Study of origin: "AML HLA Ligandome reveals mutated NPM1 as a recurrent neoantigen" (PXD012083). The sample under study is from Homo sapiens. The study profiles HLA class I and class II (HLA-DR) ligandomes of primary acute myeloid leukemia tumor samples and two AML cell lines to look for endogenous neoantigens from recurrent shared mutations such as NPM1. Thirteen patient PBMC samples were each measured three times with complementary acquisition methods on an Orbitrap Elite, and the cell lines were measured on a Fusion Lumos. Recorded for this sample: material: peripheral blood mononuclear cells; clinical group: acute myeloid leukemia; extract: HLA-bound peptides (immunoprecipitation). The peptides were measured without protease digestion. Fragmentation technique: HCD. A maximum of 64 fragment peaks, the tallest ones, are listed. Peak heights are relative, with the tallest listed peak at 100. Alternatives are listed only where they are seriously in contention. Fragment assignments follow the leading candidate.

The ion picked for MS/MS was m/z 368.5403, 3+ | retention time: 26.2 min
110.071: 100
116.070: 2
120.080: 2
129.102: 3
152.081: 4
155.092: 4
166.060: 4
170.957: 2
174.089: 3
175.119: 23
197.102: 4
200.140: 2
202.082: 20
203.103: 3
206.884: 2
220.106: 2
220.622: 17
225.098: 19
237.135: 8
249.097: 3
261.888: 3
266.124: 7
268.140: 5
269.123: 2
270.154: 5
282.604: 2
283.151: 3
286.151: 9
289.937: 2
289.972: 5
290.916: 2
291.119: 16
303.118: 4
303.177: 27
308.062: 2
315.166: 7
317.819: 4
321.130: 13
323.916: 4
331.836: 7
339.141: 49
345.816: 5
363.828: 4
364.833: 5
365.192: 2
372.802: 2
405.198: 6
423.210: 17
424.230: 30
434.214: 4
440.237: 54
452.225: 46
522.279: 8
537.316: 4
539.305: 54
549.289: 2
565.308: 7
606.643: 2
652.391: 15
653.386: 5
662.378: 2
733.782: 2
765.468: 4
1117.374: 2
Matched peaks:
110.071,imm H
174.089,SN-28 internal
175.119,y_1
197.102,a_2
202.082,SN internal
220.622,y_3^2+
225.098,b_2
237.135,VH internal
266.124,HQ internal
270.154,y_4^2+
286.151,y_2-17
303.177,y_2
315.166,SNL internal
321.130,b_3-18
339.141,b_3
365.192,VHQ internal
423.210,y_3-17
424.230,a_4
434.214,b_4-18
440.237,y_3
452.225,b_4
522.279,y_4-17
537.316,a_5
539.305,y_4
565.308,b_5
652.391,y_5
765.468,y_6
Ranked matches:
* HSNLIVHQR (90%)
Formula: C47H78N18O13 | Calculated monoisotopic mass: 1102.5996 Da | Backbone bonds with an ion: 7 of 8 | Measured neutral mass: 1102.599 Da | Stretches of unproven order: H1-S2